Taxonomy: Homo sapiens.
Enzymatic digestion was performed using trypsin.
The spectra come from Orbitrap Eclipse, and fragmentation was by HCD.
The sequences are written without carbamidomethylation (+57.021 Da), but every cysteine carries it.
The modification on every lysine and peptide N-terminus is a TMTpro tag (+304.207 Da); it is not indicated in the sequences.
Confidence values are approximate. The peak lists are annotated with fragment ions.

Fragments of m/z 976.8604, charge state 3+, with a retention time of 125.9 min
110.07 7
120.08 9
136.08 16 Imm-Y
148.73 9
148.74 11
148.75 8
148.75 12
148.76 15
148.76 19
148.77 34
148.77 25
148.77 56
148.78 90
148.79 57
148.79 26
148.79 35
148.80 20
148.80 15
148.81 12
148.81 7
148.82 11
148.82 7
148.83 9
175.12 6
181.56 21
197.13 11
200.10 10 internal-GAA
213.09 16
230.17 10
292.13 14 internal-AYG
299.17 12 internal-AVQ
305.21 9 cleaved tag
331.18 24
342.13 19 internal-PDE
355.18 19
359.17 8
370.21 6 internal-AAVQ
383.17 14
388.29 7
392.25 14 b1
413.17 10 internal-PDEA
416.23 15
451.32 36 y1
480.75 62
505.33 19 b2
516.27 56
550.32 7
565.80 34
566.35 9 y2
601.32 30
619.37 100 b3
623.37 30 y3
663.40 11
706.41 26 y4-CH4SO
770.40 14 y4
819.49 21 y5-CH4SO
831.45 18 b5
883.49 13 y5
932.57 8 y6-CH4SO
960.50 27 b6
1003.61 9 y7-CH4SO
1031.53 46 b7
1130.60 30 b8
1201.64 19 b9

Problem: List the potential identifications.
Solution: {"SINPDEAVAYGAAVQAAILM[Oxidation]GDK": "99%"}

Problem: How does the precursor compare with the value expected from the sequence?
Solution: By calculation the m/z is 976.8593, which means an error of +1.2 ppm.

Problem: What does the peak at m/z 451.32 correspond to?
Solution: The ion y1 accounts for m/z 451.32: the last residue (K), charge 1+.

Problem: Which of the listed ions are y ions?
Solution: y1, y2, y3, y4 and y5.

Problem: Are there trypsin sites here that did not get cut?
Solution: Missed cleavages: none.